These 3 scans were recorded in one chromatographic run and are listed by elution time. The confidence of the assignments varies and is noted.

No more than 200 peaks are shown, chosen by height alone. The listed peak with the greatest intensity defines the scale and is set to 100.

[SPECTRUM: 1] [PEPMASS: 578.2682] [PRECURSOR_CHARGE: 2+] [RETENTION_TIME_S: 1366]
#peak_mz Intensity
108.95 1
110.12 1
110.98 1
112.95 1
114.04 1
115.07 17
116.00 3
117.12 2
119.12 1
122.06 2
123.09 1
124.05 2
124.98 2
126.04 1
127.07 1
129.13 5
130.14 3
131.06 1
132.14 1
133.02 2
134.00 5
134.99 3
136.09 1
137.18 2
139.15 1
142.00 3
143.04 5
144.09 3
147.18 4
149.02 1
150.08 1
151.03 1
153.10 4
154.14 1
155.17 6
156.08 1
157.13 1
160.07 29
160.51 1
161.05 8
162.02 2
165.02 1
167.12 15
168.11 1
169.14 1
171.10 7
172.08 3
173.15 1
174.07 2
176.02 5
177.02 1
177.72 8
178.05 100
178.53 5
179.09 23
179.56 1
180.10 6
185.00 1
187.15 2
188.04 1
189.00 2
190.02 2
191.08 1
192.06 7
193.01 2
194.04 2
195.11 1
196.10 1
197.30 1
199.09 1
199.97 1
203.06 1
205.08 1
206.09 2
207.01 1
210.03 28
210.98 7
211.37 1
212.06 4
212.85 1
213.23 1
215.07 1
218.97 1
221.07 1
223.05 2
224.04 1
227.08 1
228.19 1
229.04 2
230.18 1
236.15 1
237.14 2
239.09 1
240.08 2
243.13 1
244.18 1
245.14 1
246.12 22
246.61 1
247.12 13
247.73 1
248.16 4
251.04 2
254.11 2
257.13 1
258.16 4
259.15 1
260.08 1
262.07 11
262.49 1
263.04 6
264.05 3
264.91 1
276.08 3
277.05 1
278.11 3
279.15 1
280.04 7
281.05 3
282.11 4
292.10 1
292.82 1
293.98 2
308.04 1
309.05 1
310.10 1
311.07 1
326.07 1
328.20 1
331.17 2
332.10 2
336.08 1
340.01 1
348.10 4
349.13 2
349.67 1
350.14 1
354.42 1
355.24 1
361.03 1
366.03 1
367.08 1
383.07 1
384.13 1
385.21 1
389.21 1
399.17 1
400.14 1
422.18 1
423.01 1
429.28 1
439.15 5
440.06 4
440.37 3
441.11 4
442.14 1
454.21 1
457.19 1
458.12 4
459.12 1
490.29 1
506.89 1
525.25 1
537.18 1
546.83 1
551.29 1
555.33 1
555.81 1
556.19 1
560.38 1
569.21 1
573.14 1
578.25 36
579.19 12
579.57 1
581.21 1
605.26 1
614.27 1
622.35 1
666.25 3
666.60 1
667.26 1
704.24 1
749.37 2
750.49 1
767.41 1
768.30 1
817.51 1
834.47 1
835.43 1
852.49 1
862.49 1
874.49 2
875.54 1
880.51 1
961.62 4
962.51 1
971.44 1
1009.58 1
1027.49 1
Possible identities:
1. [Carbamidomethyl]-HSGPDDTIEK, unlikely, 25%
2. H[Carbamidomethyl]SGPDDTIEK, unlikely, 15%
Annotated peaks under the best match: y1-H2O+ (129.13), y1+ (147.18), a1+ (167.12), y2-H2O+ (258.16), y2+ (276.08), b2+ (282.11), b6+ (666.25), y8+ (874.49), y8+ isotope (875.54)

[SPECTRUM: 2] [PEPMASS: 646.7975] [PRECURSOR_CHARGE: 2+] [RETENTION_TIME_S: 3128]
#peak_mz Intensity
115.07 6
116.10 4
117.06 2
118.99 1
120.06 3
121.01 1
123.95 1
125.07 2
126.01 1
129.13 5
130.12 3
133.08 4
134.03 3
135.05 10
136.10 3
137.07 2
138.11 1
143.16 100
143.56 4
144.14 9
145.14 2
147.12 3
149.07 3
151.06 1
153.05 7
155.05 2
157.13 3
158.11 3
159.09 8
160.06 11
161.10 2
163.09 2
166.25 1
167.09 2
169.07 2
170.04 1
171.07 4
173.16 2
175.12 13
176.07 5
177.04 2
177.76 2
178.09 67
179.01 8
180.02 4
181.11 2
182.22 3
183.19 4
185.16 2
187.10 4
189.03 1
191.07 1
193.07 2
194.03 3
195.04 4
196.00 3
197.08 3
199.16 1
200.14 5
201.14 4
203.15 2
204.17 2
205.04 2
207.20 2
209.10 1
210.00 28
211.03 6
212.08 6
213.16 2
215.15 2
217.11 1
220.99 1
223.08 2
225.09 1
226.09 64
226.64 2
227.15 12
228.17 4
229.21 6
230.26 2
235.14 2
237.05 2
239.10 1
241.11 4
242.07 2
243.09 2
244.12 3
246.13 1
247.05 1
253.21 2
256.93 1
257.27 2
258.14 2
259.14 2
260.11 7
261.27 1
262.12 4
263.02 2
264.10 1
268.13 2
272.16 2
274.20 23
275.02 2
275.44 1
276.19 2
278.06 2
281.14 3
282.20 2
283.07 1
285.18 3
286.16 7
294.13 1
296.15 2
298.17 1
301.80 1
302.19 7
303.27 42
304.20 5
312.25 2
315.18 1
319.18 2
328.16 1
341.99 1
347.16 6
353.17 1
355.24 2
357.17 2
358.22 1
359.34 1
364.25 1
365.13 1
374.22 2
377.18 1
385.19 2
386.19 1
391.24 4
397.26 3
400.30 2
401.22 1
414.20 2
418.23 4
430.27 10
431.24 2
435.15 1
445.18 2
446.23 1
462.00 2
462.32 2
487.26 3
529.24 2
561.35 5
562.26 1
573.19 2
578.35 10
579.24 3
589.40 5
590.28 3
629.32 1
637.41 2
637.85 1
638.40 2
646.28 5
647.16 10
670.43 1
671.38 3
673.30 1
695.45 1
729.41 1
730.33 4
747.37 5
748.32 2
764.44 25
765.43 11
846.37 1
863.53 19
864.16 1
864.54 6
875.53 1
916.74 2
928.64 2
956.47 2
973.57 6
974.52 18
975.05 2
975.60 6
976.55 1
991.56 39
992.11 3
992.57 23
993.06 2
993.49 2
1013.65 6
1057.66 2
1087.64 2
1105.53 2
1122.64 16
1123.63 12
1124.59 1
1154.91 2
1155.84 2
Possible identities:
1. [Carbamidomethyl]-LMQVWC[Carbamidomethyl]DQR, likely, 65%
2. LM[Carbamidomethyl]QVWC[Carbamidomethyl]DQR, unlikely, 10%
Annotated peaks under the best match: a1+ (143.16), y1+ (175.12), a2+ (274.20), b2+ (302.19), y2+ (303.27), y3+ (418.23), b3+ (430.27), b3+ isotope (431.24), y4-NH3+ (561.35), y4-NH3+ isotope (562.26), y4+ (578.35), y4+ isotope (579.24), y5-NH3+ (747.37), y5-NH3+ isotope (748.32), y5+ (764.44), y5+ isotope (765.43), y6+ (863.53), y7-NH3+ (974.52), y7+ (991.56), y8+ (1122.64), y8+ isotope (1123.63)

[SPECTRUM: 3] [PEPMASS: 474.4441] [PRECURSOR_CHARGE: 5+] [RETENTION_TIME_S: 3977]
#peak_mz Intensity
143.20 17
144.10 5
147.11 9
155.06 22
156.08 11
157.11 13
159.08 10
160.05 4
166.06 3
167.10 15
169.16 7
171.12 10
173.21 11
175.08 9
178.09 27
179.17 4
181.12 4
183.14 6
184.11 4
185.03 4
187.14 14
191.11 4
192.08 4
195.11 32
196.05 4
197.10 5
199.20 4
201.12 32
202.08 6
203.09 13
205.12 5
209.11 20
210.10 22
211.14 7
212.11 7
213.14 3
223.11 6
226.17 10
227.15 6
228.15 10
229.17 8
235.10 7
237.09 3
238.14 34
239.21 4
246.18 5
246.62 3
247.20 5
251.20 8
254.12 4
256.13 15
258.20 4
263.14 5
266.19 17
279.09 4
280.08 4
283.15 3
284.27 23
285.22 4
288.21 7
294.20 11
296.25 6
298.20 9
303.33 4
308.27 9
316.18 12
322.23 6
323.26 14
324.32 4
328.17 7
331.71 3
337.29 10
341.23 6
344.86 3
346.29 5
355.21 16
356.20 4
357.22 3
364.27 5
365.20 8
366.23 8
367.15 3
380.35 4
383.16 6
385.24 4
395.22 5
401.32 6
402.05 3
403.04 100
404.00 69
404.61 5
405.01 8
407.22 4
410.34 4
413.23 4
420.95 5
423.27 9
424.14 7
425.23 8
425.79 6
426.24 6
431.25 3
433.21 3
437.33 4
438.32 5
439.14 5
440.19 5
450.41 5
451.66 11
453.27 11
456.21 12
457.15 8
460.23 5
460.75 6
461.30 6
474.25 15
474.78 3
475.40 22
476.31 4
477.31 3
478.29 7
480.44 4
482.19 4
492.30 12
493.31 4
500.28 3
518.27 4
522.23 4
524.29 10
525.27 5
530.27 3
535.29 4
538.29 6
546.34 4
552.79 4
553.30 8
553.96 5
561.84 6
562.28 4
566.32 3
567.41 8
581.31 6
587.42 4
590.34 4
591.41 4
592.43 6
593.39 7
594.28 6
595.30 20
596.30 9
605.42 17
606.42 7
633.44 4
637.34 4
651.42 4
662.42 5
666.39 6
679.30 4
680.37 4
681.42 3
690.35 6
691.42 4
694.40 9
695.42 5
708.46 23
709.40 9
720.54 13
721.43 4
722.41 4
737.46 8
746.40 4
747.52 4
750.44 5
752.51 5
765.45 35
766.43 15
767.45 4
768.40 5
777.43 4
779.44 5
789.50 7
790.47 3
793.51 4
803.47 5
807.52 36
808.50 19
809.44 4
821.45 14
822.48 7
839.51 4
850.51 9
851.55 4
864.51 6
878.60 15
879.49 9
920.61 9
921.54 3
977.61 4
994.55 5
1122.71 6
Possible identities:
1. AVGHLDD[Carbamidomethyl]LPGTLSDLSDLHAHK, possible, 45%
2. AVGHLD[Carbamidomethyl]DLPGTLSDLSDLHAHK, unlikely, 10%
3. AVGHLDDLPGTLSD[Carbamidomethyl]LSDLHAHK, unlikely, 10%
Annotated peaks under the best match: a2+ (143.20), y1+ (147.11), b2+ (171.12), b3+ (228.15), y2+ (284.27), y3-H2O+ or a4+ (337.29), y3+ (355.21), y3+ isotope (356.20), b4+ (365.20), y4+ (492.30), y4+ isotope (493.31), b11++ (567.41), b6+ (593.39), y5+ (605.42), y5+ isotope (606.42), y6+ (720.54), y6+ isotope (721.43), b7+ (765.45), b7+ isotope (766.43), y7+ (807.52), y7+ isotope (808.50), a8+ (850.51), b8+ (878.60), b8+ isotope (879.49), y8+ (920.61), y8+ isotope (921.54), y10+ (1122.71)

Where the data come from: Peptides were generated by digestion with trypsin. The technique used to fragment the peptides was HCD. The fragment scans are low resolution (about ±0.5 m/z).